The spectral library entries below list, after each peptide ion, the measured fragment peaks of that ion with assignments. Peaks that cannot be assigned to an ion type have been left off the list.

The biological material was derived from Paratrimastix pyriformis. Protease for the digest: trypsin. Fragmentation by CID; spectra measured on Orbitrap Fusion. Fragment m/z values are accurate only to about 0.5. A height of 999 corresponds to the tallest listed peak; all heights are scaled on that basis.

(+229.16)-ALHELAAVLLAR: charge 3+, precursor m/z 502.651
246.17	70	y2
276.34	184	b3^2
301.31	24	b1
340.91	871	b4^2
359.34	170	y3
360.31	30	y3+i
386.26	22	a2
397.42	927	b5^2
414.25	133	b2
415.35	41	b2+i
433.00	999	b6^2
468.49	986	b7^2
472.32	350	y4
473.23	90	y4+i
496.83	167	prec-H2O^3
517.97	314	b8^2
551.30	148	b3
552.40	42	b3+i
571.34	325	y5
572.36	75	y5+i
574.23	118	b9^2
630.94	52	b10^2
642.37	408	y6
643.46	145	y6+i
680.34	56	b4
713.43	408	y7
714.43	156	y7+i
826.52	149	y8
827.60	58	y8+i
955.65	39	y9
Confidence in the match: secure

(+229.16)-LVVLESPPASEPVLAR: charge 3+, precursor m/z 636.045
442.38	26	b2
518.94	999	y10^2
537.33	85	y5-H2O
541.40	33	b3
555.36	93	y5
556.36	24	y5+i
562.51	188	y11^2
654.45	40	b4
684.28	33	y6
771.40	36	y7
783.56	77	b5
784.43	41	b5+i
870.46	317	b6
871.52	175	b6+i
939.58	120	y9
940.70	91	y9+i
Confidence in the match: secure

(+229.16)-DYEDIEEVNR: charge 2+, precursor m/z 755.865
272.29	178	y2-NH3
345.28	810	b1
371.28	205	y3-NH3 or y6-H2O^2
388.28	458	y3
480.21	205	a2
499.35	118	y4-H2O
500.28	156	y4-NH3
508.40	289	b2
517.22	999	y4
518.27	326	y4+i
609.28	409	a3
637.36	721	b3
646.34	159	y5
752.24	250	b4
865.40	425	b5
994.43	664	b6
1123.56	475	b7
1166.62	281	y9
1222.55	133	b8
1336.60	221	b9
Confidence in the match: secure

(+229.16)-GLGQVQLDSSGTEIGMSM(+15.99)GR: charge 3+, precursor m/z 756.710
379.17	114	y3
466.20	385	y4
467.12	97	y4+i
585.38	179	b4
597.19	268	y5
598.22	83	y5+i
607.89	60	b10^2
627.46	193	b11-H2O^2
654.18	810	y6
655.25	271	y6+i
672.15	60	y13^2
684.37	225	b5
685.43	74	b5+i
687.30	81	b12^2
742.57	999	b13-H2O^2
767.26	252	y7
768.38	98	y7+i
808.19	409	b14^2
812.56	250	b6
836.53	435	b15^2
896.36	95	y8
902.26	332	b16^2
925.54	210	b7
926.59	129	b7+i
945.68	152	b17^2
997.55	80	y9
1036.45	57	y10-H2O
1054.53	113	y10
Confidence in the match: secure

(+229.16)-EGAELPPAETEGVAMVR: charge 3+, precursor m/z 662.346
405.31	162	y3
476.36	221	y4
562.44	170	b9^2
612.94	172	b10^2
616.27	92	b4
629.06	999	y12^2
632.22	392	y6
706.35	116	b12^2
729.30	832	b5
730.37	338	b5+i
755.61	308	b13^2
791.07	254	b14^2
856.92	91	b15^2
862.39	113	y8
906.11	106	b16^2
1159.69	63	y11
Confidence in the match: secure

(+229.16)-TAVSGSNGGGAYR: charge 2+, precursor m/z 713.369
303.33	83	a1
321.28	66	y2-NH3
331.31	182	b1
374.32	43	a2
384.17	62	b2-H2O
402.22	379	b2
449.17	35	y4-NH3
466.26	35	y4
473.32	82	a3
501.31	507	b3
502.24	38	b3+i
523.35	40	y5
570.44	37	b4-H2O
580.27	90	y6
588.30	189	b4
677.28	66	y7-NH3
694.51	69	y7
704.52	999	prec-H2O^2
732.38	42	b6
781.38	83	y8
838.41	200	y9
839.48	29	y9+i
846.37	96	b7
903.31	71	b8
907.43	44	y10-H2O
925.44	634	y10
960.47	50	b9
1017.56	84	b10
1024.70	319	y11
1071.45	36	b11-NH3
1088.66	305	b11
1095.56	452	y12
1096.56	67	y12+i
1251.82	167	b12
Confidence in the match: secure